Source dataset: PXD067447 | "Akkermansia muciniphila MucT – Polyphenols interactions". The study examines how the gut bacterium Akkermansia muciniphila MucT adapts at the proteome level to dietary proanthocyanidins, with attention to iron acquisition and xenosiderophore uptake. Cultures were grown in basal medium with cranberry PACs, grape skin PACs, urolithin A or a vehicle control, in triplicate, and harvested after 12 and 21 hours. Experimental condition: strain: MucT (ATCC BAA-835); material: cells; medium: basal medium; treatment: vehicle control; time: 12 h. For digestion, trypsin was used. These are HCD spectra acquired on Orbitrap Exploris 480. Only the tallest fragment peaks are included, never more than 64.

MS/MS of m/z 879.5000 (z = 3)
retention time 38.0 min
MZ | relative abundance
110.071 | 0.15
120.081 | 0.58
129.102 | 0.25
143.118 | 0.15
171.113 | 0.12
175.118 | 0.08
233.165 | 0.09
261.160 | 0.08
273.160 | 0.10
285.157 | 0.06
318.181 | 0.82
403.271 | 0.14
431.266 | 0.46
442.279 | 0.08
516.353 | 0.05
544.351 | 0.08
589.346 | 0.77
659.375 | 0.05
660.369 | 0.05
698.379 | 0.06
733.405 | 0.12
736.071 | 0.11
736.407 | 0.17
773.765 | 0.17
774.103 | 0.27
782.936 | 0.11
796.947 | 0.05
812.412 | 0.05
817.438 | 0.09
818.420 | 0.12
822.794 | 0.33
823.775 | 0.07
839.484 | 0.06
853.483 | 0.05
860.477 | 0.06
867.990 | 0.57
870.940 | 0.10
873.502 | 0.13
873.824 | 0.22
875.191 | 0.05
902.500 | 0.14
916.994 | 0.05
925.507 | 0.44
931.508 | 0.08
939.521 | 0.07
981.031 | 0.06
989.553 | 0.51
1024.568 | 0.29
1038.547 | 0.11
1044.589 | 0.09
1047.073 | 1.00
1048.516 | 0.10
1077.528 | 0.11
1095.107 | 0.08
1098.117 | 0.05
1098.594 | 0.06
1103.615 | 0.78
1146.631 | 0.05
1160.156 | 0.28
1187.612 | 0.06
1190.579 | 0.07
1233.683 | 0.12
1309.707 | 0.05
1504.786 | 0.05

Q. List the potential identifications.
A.
* GLFLIDKDGIVRHQLINDFPLGR (90%)

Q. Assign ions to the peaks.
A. y18 2+ 1047.073; b3 318.181; y19 2+ 1103.615; y5 589.346; imm F 120.081; y15 2+ 867.990; y17 2+ 989.553; b4 431.266; y16 2+ 925.507; y21 3+ 822.794; b18 2+ 1024.568; y20 2+ 1160.156; precursor-NH3 3+ 873.824; a2 143.118; imm H 110.071; b8 902.500; a4 403.271; precursor-H2O 3+ 873.502; b2 171.113; y12 2+ 733.405; y21 2+ 1233.683; y7 818.420; y18-NH3 2+ 1038.547; y13 2+ 782.936; y9 1044.589; int LF-CO 233.165; int LF 261.160; y1 175.118; y8 931.508; y19-NH3 2+ 1095.107; b5 544.351; y4 442.279; y17-NH3 2+ 981.031; y14 2+ 839.484; y11 1309.707; b19 2+ 1098.117; a5 516.353; b15 2+ 853.483; y16-NH3 2+ 916.994; b20 2+ 1146.631; b6 659.375; b14 2+ 796.947